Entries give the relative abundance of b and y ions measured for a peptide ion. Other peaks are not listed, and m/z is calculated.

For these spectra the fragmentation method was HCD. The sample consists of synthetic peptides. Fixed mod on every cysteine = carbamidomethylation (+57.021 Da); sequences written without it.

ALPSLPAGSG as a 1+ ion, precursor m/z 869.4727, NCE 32
1. {185.128, 40} (b2)
2. {220.093, 30} (y3)
3. {282.181, 40} (b3)
4. {291.130, 40} (y4)
5. {369.213, 160} (b4)
6. {388.183, 1000} (y5)
7. {482.297, 30} (b5)
8. {501.267, 100} (y6)
9. {685.352, 170} (y8)

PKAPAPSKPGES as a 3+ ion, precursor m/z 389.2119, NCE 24
1. {106.050, 110} (y1)
2. {197.626, 40} (b4++)
3. {226.155, 140} (b2)
4. {233.145, 150} (b5++)
5. {281.671, 130} (b6++)
6. {297.192, 120} (b3)
7. {325.187, 90} (b7++)
8. {351.177, 1000} (y7++)
9. {389.167, 190} (y4)
10. {389.235, 520} (b8++)
11. {394.245, 100} (b4)
12. {465.282, 350} (b5)
13. {517.262, 50} (y5)
14. {530.793, 130} (b11++)
15. {534.788, 20} (y11++)
16. {562.335, 20} (b6)
17. {604.294, 310} (y6)
18. {649.367, 170} (b7)
19. {701.346, 490} (y7)

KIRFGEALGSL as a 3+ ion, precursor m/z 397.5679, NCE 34
1. {132.102, 1000} (y1)
2. {219.134, 310} (y2)
3. {276.155, 10} (y3)
4. {366.214, 130} (b6++)
5. {398.287, 40} (b3)
6. {401.732, 450} (b7++)
7. {458.274, 140} (b8++)
8. {486.785, 120} (b9++)
9. {530.301, 50} (b10++)
10. {602.377, 20} (b5)
11. {731.420, 180} (b6)
12. {802.457, 310} (b7)
13. {915.541, 20} (b8)
14. {972.562, 110} (b9)

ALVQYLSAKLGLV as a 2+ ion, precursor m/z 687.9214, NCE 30
1. {118.086, 80} (y1)
2. {185.128, 1000} (b2)
3. {231.170, 110} (y2)
4. {284.197, 490} (b3)
5. {401.276, 80} (y4)
6. {412.255, 180} (b4)
7. {529.371, 310} (y5)
8. {575.319, 300} (b5)
9. {600.408, 280} (y6)
10. {687.440, 980} (y7)
11. {800.524, 660} (y8)
12. {963.587, 760} (y9)
13. {974.567, 90} (b9)
14. {1087.651, 50} (b10)
15. {1091.646, 240} (y10)
16. {1144.672, 140} (b11)
17. {1190.714, 110} (y11)

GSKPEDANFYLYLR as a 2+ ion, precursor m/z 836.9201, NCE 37
1. {145.061, 20} (b2)
2. {175.119, 260} (y1)
3. {273.156, 20} (b3)
4. {288.203, 70} (y2)
5. {370.208, 20} (b4)
6. {451.266, 140} (y3)
7. {564.350, 120} (y4)
8. {614.278, 20} (b6)
9. {700.846, 40} (y11++)
10. {727.414, 220} (y5)
11. {764.893, 20} (y12++)
12. {874.482, 190} (y6)
13. {988.525, 180} (y7)
14. {1059.562, 500} (y8)
15. {1174.589, 330} (y9)
16. {1303.632, 240} (y10)
17. {1400.684, 1000} (y11)

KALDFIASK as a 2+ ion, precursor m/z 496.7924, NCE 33
1. {147.113, 525} (y1)
2. {200.139, 200} (b2)
3. {234.145, 975} (y2)
4. {305.182, 1000} (y3)
5. {313.223, 150} (b3)
6. {418.266, 275} (y4)
7. {428.250, 175} (b4)
8. {565.334, 325} (y5)
9. {575.319, 225} (b5)
10. {680.361, 300} (y6)
11. {688.403, 125} (b6)
12. {759.440, 100} (b7)
13. {793.445, 550} (y7)
14. {846.472, 75} (b8)
15. {864.483, 700} (y8)

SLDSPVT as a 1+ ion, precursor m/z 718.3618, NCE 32
1. {120.066, 20} (y1)
2. {201.123, 320} (b2)
3. {219.134, 70} (y2)
4. {316.150, 210} (b3)
5. {316.187, 1000} (y3)
6. {403.182, 110} (b4)
7. {403.219, 130} (y4)
8. {500.235, 240} (b5)
9. {599.304, 100} (b6)

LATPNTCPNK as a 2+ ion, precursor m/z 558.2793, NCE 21
1. {147.113, 20} (y1)
2. {185.128, 320} (b2)
3. {286.176, 480} (b3)
4. {358.208, 80} (y3)
5. {415.695, 440} (y7++)
6. {466.219, 1000} (y8++)
7. {501.737, 40} (y9++)
8. {518.239, 30} (y4)
9. {598.320, 10} (b6)
10. {619.287, 20} (y5)
11. {733.330, 40} (y6)
12. {758.350, 30} (b7)
13. {830.383, 890} (y7)
14. {931.430, 270} (y8)
15. {969.446, 10} (b9)
16. {1002.467, 50} (y9)

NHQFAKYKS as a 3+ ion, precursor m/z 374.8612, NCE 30
1. {106.050, 530} (y1)
2. {234.145, 350} (y2)
3. {252.109, 1000} (b2)
4. {263.155, 70} (y4++)
5. {372.208, 90} (y6++)
6. {380.168, 720} (b3)
7. {397.208, 470} (y3)
8. {525.303, 350} (y4)
9. {527.236, 340} (b4)
10. {596.340, 110} (y5)
11. {598.273, 170} (b5)
12. {743.409, 90} (y6)

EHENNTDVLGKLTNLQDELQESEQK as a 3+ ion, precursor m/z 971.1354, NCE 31
1. {147.113, 130} (y1)
2. {267.109, 1000} (b2)
3. {275.171, 250} (y2)
4. {396.151, 480} (b3)
5. {404.214, 130} (y3)
6. {491.246, 430} (y4)
7. {510.194, 110} (b4)
8. {555.247, 20} (b10++)
9. {620.289, 350} (y5)
10. {624.237, 120} (b5)
11. {675.836, 120} (b12++)
12. {725.285, 40} (b6)
13. {726.360, 80} (b13++)
14. {748.347, 340} (y6)
15. {783.381, 80} (b14++)
16. {839.923, 40} (b15++)
17. {840.312, 300} (b7)
18. {861.431, 280} (y7)
19. {901.960, 100} (y15++)
20. {903.953, 30} (b16++)
21. {930.471, 300} (y16++)
22. {939.380, 420} (b8)
23. {961.466, 50} (b17++)
24. {987.013, 140} (y17++)
25. {990.474, 350} (y8)
26. {1025.987, 40} (b18++)
27. {1036.547, 110} (y18++)
28. {1052.464, 380} (b9)
29. {1094.061, 150} (y19++)
30. {1105.501, 600} (y9)
31. {1109.486, 190} (b10)
32. {1144.584, 130} (y20++)
33. {1146.559, 30} (b20++)
34. {1201.606, 120} (y21++)
35. {1211.080, 40} (b21++)
36. {1233.559, 490} (y10)
37. {1237.581, 80} (b11)
38. {1258.627, 170} (y22++)
39. {1323.149, 290} (y23++)
40. {1346.643, 270} (y11)
41. {1460.686, 290} (y12)
42. {1561.734, 360} (y13)
43. {1674.818, 200} (y14)
44. {1859.935, 30} (y16)